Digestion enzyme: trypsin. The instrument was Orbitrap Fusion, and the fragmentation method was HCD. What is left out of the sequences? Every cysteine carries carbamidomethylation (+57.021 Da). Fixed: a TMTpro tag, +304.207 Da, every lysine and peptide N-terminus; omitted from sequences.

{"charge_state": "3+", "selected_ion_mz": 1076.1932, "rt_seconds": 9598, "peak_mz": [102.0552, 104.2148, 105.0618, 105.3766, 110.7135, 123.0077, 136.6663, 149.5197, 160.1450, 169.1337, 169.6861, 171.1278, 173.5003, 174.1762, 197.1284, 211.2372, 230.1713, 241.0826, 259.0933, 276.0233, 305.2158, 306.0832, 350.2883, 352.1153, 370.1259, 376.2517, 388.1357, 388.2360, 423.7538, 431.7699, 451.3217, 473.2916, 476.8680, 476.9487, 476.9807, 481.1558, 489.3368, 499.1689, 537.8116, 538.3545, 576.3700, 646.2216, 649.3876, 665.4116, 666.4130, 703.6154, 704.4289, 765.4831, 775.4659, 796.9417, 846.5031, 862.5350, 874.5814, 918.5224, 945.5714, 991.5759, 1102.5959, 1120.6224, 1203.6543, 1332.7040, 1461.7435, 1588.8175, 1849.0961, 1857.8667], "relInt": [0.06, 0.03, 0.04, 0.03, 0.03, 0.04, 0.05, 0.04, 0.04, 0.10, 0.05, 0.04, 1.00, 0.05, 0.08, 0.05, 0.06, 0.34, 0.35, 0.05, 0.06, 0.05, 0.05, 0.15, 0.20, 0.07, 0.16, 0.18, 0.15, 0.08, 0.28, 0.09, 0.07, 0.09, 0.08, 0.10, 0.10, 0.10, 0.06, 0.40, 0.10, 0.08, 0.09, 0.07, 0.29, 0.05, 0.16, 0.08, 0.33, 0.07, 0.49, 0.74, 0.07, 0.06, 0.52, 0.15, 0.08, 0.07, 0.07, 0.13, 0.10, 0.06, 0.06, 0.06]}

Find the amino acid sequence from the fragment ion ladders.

From precursor m/z 1076.1932 and charge 3+, the neutral mass comes to 3225.558 Da.

y series | from C-terminus | start H2O + H+ (19.018):
y1 451.3217: +432.3039 = K(+304.21)
y2 538.3545: +87.0328 = S
y3 666.4130: +128.0585 = Q
y4 765.4831: +99.0701 = V
y5 862.5350: +97.0519 = P
y6 991.5759: +129.0409 = E
y7 1120.6224: +129.0465 = E
Step from the final y ion to the whole peptide (MH+): 2105.94 = a stretch that the mass alone does not identify

b series, read from the N-terminus, beginning at a proton (1.007):
b1 376.2517: +375.2444 = A with the terminal +304.21
b2 489.3368: +113.0851 = L/I
b3 576.3700: +87.0332 = S
b4 704.4289: +128.0589 = Q
b5 775.4659: +71.0370 = A
b6 846.5031: +71.0372 = A
b7 945.5714: +99.0683 = V
b9 1203.6543: +258.0829 = possibly E + E
b10 1332.7040: +129.0497 = E
b11 1461.7435: +129.0395 = E

Across the two ladders, b 1461.7435 to the complement of y 1120.6224: 645.21 = a stretch that the mass alone does not identify

Putting the steps together: ALSQAAV{258.0829}EE{645.21}EEPVQSK. This is not a full sequence. L = Leu or Ile.

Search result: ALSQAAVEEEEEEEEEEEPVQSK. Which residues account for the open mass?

The gap of 258.0829 is EE, calculated 258.085.
The gap of 645.21 is EEEEE, calculated 645.213.
The peptide's calculated mass is 3225.555 Da.

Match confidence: confident, 99%
Assigned peaks:
| m/z | ion |
|---|---|
| 102.0552 | immonium E |
| 169.1337 | internal PV-CO |
| 197.1284 | internal PV |
| 241.0826 | internal EE-H2O |
| 259.0933 | internal EE |
| 305.2158 | tag ion |
| 370.1259 | internal EEE-H2O |
| 376.2517 | b1 |
| 388.1357 | internal EEE |
| 431.7699 | y5²⁺ |
| 451.3217 | y1 |
| 489.3368 | b2 |
| 538.3545 | y2 |
| 576.3700 | b3 |
| 649.3876 | y3-NH3 |
| 666.4130 | y3 |
| 704.4289 | b4 |
| 765.4831 | y4 |
| 775.4659 | b5 |
| 846.5031 | b6 |
| 862.5350 | y5 |
| 945.5714 | b7 |
| 991.5759 | y6 |
| 1120.6224 | y7 |
| 1203.6543 | b9 |
| 1332.7040 | b10 |
| 1461.7435 | b11 |